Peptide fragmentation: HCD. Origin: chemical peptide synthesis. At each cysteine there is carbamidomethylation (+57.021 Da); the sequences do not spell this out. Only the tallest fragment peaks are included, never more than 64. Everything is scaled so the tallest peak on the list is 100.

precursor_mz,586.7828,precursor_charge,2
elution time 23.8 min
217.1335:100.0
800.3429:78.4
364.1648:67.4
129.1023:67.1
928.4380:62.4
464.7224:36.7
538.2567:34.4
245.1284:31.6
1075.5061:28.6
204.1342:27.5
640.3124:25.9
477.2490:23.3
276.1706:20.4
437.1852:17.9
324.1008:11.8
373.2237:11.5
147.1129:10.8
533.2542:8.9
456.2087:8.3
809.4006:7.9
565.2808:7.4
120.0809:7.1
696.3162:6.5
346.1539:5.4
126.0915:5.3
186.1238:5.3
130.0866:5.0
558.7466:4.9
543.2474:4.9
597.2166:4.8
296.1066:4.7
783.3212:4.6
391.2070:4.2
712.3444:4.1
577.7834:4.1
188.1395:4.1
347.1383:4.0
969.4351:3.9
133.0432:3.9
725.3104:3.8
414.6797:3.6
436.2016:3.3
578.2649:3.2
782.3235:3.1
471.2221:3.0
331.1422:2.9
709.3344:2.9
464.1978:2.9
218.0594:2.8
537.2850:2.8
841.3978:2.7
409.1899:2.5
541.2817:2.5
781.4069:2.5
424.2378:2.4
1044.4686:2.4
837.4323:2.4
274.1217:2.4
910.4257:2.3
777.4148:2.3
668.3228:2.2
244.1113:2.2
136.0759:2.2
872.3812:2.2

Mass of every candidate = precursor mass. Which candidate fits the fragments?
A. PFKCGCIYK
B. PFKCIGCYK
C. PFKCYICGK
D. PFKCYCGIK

The answer is C. Matching the b and y ions to the spectrum gives 10 for A, 10 for B, 16 for C and 12 for D.

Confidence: almost certain
Fragment ions: y1 +K = 147.11 | y2 +G = 204.13 | y3 +C = 364.16 | y4 +I = 477.25 | y5 +Y = 640.31 | y6 +C = 800.34 | y7 +K = 928.44 | y7++ = 464.72 | y8 +F = 1075.51 | y8++ = 538.26 | b2 +PF = 245.13 | b3 +K = 373.22 | b4 +C = 533.25 | b5 +Y = 696.32 | b6 +I = 809.40 | b7 +C = 969.44 | y1-H2O = 129.10 | y1-NH3 = 130.09 | y2-H2O = 186.12 | y3-H2O = 346.15 | y3-NH3 = 347.14 | y6-NH3 = 783.32 | y7-NH3++ = 456.21 | a2 = 217.13 | a5 = 668.32 | a6 = 781.41 | p-H2O++ = 577.78 | p-NH3++ = 578.26 | int. CG = 218.06 | int. IC = 274.12 | int. FK = 276.17 | int. CY-CO = 296.11 | int. CY = 324.10 | int. ICG = 331.14 | int. FKC = 436.20 | int. CYI = 437.19 | int. KCYI = 565.28 | int. CYIC = 597.22 | imm(F) = 120.08 | imm(C(cam)) = 133.04 | imm(Y) = 136.08